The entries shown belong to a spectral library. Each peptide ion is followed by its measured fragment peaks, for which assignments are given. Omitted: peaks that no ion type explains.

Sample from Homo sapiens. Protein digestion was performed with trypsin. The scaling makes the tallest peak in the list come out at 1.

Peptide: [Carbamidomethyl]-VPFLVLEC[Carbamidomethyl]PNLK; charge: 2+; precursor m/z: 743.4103
1330.73 <0.85> y11 iso1
1329.72 <0.67> y11
1232.67 <0.83> y10
1085.60 <0.48> y9
972.52 <0.91> y8
873.45 <1.00> y7
760.37 <0.79> y6
726.46 <0.22> b6
665.37 <0.72> y11^2
656.86 <0.13> y11-NH3^2
631.32 <0.58> y5
613.37 <0.48> b5
514.30 <0.66> b4
471.29 <0.63> y4
457.28 <0.36> internal-PFLV
401.23 <0.15> b3
358.21 <0.34> internal-PFL
Match probability: 0.85